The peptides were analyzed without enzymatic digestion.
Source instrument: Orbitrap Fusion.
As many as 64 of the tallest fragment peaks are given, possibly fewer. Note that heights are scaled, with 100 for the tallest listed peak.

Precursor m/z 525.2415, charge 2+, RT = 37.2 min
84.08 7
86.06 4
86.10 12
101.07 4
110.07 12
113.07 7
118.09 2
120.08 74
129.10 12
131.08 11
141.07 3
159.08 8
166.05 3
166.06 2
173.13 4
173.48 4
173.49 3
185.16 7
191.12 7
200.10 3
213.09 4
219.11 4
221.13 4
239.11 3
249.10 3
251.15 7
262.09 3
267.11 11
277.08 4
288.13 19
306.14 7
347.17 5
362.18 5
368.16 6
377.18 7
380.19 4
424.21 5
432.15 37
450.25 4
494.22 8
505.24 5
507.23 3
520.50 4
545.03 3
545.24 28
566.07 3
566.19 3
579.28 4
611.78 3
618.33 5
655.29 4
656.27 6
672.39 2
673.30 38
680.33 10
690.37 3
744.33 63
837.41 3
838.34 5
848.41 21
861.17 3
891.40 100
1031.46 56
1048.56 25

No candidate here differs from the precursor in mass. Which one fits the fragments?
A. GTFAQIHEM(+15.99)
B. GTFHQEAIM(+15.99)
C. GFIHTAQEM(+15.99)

Best fit: A
Matched b and y ions by option: 11 for A, 5 for B and 1 for C.

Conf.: 99%
Labelled peaks:
| m/z | ion |
|---|---|
| 86.10 | L/I immonium |
| 101.07 | Q immonium |
| 110.07 | H immonium |
| 120.08 | F immonium |
| 131.08 | a2 |
| 141.07 | b2-H2O |
| 159.08 | b2 |
| 166.05 | y1 |
| 191.12 | internal-FA-CO |
| 200.10 | internal-AQ |
| 219.11 | internal-FA |
| 239.11 | internal-HE-CO |
| 249.10 | internal-HE-H2O |
| 251.15 | internal-IH |
| 267.11 | internal-HE |
| 277.08 | y2-H2O |
| 288.13 | b3-H2O |
| 306.14 | b3 |
| 347.17 | internal-FAQ |
| 362.18 | internal-IHE-H2O |
| 368.16 | y3-CH4SO |
| 377.18 | b4 |
| 380.19 | internal-IHE |
| 432.15 | y3 |
| 450.25 | internal-AQIH |
| 505.24 | b5 |
| 545.24 | y4 |
| 618.33 | b6 |
| 655.29 | y5-H2O |
| 656.27 | y5-NH3 |
| 673.30 | y5 |
| 680.33 | y6-CH4SO |
| 744.33 | y6 |
| 891.40 | y7 |